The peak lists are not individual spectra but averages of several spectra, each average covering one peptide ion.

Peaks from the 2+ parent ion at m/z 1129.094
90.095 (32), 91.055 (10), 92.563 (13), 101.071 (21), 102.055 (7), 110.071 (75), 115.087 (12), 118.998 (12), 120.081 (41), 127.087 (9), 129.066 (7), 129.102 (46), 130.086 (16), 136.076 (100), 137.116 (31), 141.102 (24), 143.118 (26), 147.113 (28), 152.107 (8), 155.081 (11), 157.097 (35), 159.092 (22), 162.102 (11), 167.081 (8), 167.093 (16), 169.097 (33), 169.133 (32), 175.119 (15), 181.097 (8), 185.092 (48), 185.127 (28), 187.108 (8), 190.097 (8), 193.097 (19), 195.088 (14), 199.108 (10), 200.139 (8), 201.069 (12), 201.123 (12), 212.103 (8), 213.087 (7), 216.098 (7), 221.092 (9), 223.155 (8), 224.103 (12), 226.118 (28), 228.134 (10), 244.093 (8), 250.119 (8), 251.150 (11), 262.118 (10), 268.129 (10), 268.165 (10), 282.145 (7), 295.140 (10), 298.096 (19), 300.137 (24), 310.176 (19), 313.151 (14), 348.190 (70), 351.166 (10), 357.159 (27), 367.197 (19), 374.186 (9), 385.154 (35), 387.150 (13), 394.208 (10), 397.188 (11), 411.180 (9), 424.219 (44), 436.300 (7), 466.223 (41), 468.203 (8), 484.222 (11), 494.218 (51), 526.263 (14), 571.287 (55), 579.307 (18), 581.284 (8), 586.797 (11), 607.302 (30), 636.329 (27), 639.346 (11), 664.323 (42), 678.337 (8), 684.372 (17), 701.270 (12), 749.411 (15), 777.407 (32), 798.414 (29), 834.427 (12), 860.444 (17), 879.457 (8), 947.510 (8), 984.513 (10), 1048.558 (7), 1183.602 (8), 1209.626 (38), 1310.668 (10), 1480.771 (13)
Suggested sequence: AVPVCGHLGLTPQSVNIFGGYK [0.98]
PTMs: none | Calculated mass: 2256.1725 Da
Interpreted peaks: 101.071 Imm-Q, 110.071 Imm-H, 120.081 Imm-F, 129.102 y1-H2O, 130.086 y1-NH3, 136.076 Imm-Y, 143.118 a2, 147.113 y1, 262.118 internal FGG, 268.165 b3, 295.140 internal PQS-H2O, 298.096 internal CGH, 300.137 internal PVC, 310.176 y2, 313.151 internal PQS, 357.159 internal PVCG, 367.197 y3, 411.180 internal CGHL, 424.219 y4, 494.218 internal PVCGH, 526.263 internal PQSVN, 571.287 y5, 607.302 internal PVCGHL, 636.329 a7, 639.346 internal PQSVNI, 664.323 b7, 684.372 y6, 749.411 a8, 777.407 b8, 798.414 y7, 834.427 b9, 947.510 b10, 984.513 y9, 1048.558 b11, 1209.626 y11, 1310.668 y12, 1480.771 y14

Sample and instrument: Sample organism: Escherichia coli. Fragmentation was carried out by HCD.